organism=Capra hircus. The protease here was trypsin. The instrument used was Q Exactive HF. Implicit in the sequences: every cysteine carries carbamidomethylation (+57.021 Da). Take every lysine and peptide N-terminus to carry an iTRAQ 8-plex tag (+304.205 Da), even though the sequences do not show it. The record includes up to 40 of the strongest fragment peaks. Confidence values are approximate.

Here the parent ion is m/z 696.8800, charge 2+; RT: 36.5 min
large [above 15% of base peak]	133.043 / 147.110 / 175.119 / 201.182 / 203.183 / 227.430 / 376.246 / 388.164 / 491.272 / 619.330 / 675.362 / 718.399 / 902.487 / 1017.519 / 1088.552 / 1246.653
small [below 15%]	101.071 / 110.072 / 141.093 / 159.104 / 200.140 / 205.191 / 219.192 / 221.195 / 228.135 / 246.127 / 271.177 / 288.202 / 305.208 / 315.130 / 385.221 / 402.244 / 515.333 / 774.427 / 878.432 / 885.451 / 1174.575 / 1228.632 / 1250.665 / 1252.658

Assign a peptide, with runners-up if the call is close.
1. ADQVCINLR (confident)

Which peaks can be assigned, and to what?
immonium Q 101.071
immonium C(cam) 133.043
y1 175.119
QV-CO internal 200.140
QV internal 228.135
y2-NH3 271.177
y2 288.202
b1 376.246
y3-NH3 385.221
QVC internal 388.164
y3 402.244
b2 491.272
y4 515.333
b3 619.330
y5 675.362
b4 718.399
y6 774.427
b5 878.432
y7-NH3 885.451
y7 902.487
y8 1017.519
b7-NH3 1088.552

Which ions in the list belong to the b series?
b1, b2, b3, b4 and b5.